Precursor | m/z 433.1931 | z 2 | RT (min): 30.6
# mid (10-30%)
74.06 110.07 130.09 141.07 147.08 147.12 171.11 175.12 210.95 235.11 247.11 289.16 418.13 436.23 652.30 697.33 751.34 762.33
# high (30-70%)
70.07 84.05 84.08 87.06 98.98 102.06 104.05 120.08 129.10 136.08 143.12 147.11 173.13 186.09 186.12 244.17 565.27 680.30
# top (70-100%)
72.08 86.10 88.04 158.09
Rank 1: NADEFNR (0.99)
Calculated mass: 864.3726 Da; Precursor error: -1.1 ppm; Share of listed intensity explained: 37%; Backbone bonds with an ion: 6 of 6; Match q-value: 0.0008
Matched peaks:
* 84.05 = imm(E-H2O)
* 87.06 = a1
* 88.04 = imm(D)
* 102.06 = imm(E)
* 120.08 = imm(F)
* 158.09 = a2
* 175.12 = y1
* 186.09 = b2
* 289.16 = y2
* 436.23 = y3
* 565.27 = y4
* 680.30 = y5
* 751.34 = y6

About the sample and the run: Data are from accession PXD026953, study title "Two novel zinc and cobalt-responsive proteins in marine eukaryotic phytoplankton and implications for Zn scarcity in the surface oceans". Experimental condition: organism: Thalassiosira pseudonana; strain: CCMP1335; material: whole cells; treatment: zinc added (no cobalt); time: log phase; medium: EDTA-buffered trace metal seawater medium. The protease used was trypsin. MS/MS acquired on Q Exactive.